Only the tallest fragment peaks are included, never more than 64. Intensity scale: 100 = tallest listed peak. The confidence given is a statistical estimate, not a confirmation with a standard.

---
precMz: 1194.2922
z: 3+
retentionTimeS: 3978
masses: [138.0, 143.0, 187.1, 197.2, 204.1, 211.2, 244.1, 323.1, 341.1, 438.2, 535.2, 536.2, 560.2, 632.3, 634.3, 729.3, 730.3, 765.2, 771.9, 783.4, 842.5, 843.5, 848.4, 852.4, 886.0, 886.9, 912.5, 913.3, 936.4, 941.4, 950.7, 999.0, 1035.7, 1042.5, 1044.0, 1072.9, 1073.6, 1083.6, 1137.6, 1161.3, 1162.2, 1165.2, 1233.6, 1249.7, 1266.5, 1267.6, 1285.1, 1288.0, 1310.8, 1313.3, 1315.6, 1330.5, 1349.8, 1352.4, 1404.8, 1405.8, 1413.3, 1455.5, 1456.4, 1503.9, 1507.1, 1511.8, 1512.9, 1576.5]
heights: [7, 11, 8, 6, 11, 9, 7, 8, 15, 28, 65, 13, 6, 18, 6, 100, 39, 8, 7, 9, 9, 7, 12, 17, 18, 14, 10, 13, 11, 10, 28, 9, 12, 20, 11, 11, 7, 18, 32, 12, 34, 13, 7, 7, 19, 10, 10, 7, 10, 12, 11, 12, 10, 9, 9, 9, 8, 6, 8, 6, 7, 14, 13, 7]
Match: AVPSGQSQTGAVTHDPPQDPVPVSSVSLIPPPPPPK
Confidence: high, 90%
Modified residues: none
Elemental formula: C160H254N42O51
Theoretical neutral mass: 3579.8573 Da
Precursor mass error: -0.7 ppm
Bond coverage: 15 of 35
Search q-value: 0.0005
Measured neutral mass: 3579.855 Da
Residues whose order the peaks leave open: A1-V2, P3-G10, A11-V12, T13-D15, P16-Q18, D19-V21, P22-V23, S24-V26, S27-L28, P35-K36
Annotation: 729.3: y(7) | 535.2: y(5) | 730.3: y(7) M+1 | 1137.6: y(34)³⁺ | 438.2: y(4) | 1042.5: y(10) | 632.3: y(6) | 1083.6: b(12) | 341.1: y(3) | 1511.8: y(15) | 536.2: y(5) M+1 | 913.3: b(10) | 1512.9: y(15) M+1 | 1035.7: b(21)²⁺ | 143.0: a(2) | 1072.9: y(21)²⁺ | 1315.6: y(13) | 912.5: y(18)²⁺ | 1404.8: y(28)-H2O²⁺ | 842.5: y(8) | 323.1: y(3)-H2O | 1249.7: y(24)²⁺ | 244.1: y(2) | 1576.5: y(31)-H2O²⁺

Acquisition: Taxonomy: Mus musculus. Sample details: strain: Swiss; material: brain synaptic membrane fraction; time: postnatal day 15; extract: co-immunoprecipitation, on-bead tryptic digest. The digesting enzyme was trypsin. Which instrument and fragmentation? Orbitrap Fusion and HCD. Fragments were measured at unit resolution, so match them within 0.5 m/z.